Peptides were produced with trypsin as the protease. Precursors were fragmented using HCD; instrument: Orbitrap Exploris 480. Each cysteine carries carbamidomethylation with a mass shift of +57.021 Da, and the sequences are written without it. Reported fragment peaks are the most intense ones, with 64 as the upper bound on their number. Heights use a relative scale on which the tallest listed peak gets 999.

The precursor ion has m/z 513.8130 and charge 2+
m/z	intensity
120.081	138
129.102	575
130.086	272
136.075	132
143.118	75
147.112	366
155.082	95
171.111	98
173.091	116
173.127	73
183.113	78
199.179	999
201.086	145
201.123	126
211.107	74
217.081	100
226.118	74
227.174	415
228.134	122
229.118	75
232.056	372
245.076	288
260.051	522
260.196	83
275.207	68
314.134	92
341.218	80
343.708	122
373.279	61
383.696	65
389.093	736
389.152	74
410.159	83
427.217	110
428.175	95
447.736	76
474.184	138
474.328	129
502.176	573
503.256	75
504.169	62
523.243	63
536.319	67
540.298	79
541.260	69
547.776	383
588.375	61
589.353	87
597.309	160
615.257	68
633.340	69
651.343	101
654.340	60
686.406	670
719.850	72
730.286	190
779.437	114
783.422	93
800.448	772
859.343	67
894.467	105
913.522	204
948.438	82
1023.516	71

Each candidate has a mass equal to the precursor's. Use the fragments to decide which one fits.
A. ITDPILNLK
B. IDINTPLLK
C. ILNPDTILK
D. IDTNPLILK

C, which is ILNPDTILK. Number of matched b and y ions: 5 for A, 6 for B, 11 for C and 7 for D.

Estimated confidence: very high
Annotated peaks:
147.11: y1
260.20: y2
373.28: y3
474.33: y4
589.35: y5
686.41: y6
343.71: y6(2+)
800.45: y7
227.17: b2
341.22: b3
654.34: b6
129.10: y1-18
130.09: y1-17
783.42: y7-17
199.18: a2
314.13: PDT internal
427.22: PDTI internal
428.18: NPDT internal
540.30: PDTIL internal